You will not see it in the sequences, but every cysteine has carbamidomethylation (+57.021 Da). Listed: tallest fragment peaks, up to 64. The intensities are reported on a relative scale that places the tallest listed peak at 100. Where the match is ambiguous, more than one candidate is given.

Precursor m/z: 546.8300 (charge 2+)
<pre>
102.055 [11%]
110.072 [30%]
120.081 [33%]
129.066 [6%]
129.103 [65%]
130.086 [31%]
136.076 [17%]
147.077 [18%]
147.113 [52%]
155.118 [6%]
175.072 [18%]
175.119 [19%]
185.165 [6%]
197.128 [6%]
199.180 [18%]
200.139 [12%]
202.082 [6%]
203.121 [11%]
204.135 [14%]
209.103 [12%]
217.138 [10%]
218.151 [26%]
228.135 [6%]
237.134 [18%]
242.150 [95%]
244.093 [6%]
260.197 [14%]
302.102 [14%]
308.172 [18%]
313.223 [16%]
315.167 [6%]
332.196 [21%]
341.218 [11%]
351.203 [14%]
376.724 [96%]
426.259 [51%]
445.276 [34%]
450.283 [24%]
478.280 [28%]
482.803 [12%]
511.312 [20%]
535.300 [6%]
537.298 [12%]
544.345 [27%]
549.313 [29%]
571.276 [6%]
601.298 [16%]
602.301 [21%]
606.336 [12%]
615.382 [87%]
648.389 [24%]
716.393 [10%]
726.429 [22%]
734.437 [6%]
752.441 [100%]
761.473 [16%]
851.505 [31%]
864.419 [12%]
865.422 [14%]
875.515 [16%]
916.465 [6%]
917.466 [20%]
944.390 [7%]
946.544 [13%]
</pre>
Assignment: AGIVHAVLNAK - 99%
Mods: none
Elemental formula: C49H85N15O13
Error: +0.3 ppm
Explained intensity: 71%
Protein match: Protein translocase subunit SecA (secA, A0A3Q8C8Y9)
Position in protein: 452-462
Species: Liquorilactobacillus hordei
Measured neutral mass: 1091.645 Da
Order not shown by the fragments: none
Fragment assignments:
y1	147.113
y2	218.151
y3	332.196
y4	445.276
y5	544.345
y6	615.382
y7	752.441
y7^2	376.724
y8	851.505
y8^2	426.259
y9^2	482.803
y10^2	511.312
b2	129.066
b3	242.150
b4	341.218
b5	478.280
b6	549.313
b7	648.389
b8	761.473
b9	875.515
b10	946.544
y1-H2O	129.103
y1-NH3	130.086
y2-H2O	200.139
y3-NH3	315.167
a4	313.223
a5	450.283
HA internal	209.103
LN internal	228.135
VH internal	237.134
VHA internal	308.172
H immonium	110.072

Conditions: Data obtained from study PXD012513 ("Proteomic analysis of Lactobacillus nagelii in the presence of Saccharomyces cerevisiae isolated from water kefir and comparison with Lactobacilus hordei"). Recorded for this sample: organism: Liquorilactobacillus hordei; strain: TMW 1.1822; material: whole culture cells; treatment: none (single culture); time: 10 hour; medium: water kefir medium. Protease used: trypsin. Recorded with HCD fragmentation (instrument: Q Exactive HF).